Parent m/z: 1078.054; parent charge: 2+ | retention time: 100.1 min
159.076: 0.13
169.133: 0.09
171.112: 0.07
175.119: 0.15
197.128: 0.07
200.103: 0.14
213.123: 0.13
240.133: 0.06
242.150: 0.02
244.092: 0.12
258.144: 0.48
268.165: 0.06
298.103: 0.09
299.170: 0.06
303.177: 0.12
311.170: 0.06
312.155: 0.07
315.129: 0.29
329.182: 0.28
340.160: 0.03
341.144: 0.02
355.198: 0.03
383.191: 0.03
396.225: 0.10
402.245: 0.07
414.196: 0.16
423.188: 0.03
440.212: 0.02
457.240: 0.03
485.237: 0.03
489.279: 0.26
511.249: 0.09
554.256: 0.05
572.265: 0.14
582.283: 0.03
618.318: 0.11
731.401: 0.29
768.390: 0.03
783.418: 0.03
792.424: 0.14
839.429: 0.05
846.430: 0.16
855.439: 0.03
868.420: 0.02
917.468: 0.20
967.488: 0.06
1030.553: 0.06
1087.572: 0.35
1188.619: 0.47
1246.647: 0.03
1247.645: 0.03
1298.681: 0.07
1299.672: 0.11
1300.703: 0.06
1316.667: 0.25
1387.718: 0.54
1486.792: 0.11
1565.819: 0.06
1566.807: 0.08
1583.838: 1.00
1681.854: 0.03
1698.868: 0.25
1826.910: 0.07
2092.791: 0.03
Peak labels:
175.119  y1
303.177  y2
402.245  y3
489.279  y4
618.318  y5
731.401  y6
846.430  y7
917.468  y8
1030.553  y9
1087.572  y10
1188.619  y11
1316.667  y12
1387.718  y13
1486.792  y14
1583.838  y15
792.424  y15^2
1698.868  y16
1826.910  y17
159.076  b2
258.144  b3
329.182  b4
457.240  b5
572.265  b6
768.390  b8
839.429  b9
967.488  b10
1298.681  y12-18
1565.819  y15-18
1566.807  y15-17
783.418  y15-18^2
1681.854  y16-17
240.133  b3-18
311.170  b4-18
440.212  b5-17
554.256  b6-18
169.133  int. PV-28
171.112  int. AV
197.128  int. PV
200.103  int. AQ
242.150  int. AVA
244.092  int. QD
268.165  int. PVA
299.170  int. VAQ
312.155  int. DPV
315.129  int. AQD
341.144  int. QDP
383.191  int. DPVA
396.225  int. PVAQ
414.196  int. VAQD
Shortlist:
1) SAVAQDPVAQTGLADLESVQR | secure, 99%
Mods: none | Bond coverage: 19 of 20 | Organism: Ruegeria pomeroyi | Precursor neutral mass: 2154.093 Da | Residues the ladder does not order: S1-A2

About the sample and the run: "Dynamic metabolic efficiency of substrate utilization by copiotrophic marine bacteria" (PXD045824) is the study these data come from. Organisms in this study: Alteromonas macleodii and Ruegeria pomeroyi DSS-3. Sample conditions: strain: DSS-3; material: cells; medium: acetate. The protease here was trypsin. Data were collected on Orbitrap Fusion.